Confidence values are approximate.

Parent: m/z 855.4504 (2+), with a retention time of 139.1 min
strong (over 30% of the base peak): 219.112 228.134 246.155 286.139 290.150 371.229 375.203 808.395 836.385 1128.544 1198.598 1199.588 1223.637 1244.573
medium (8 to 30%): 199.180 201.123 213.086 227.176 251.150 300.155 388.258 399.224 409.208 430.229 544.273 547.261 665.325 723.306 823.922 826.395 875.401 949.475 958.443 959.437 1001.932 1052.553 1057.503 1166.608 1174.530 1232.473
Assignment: VADIIPDLTIDNGPEK
Match confidence: 90%
PTMs: none
Calculated mass: 1708.8883 Da
Error: -1.2 ppm
Bonds covered: 5 of 15
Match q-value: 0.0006
Source protein: Alpha oxoglutarate ferredoxin oxidoreductase, alpha subunit (CT0163, Q8KG07)
Position in protein: 509-524
Organism: Chlorobaculum tepidum
Observed mass: 1708.886 Da
Order not shown by the fragments: V1-D3, P6-D11, G13-K16
Labelled peaks:
* 286.139 = b3
* 371.229 = a4
* 399.224 = b4
* 430.229 = y4
* 544.273 = y5
* 1198.598 = y11

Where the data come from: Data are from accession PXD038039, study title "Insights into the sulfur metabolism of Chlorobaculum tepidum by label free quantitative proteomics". Species sampled: Chlorobaculum tepidum TLS. Recorded for this sample: material: whole cell lysate; time: 20 hours post incubation. Protein cleavage by trypsin. The fragments were produced by HCD.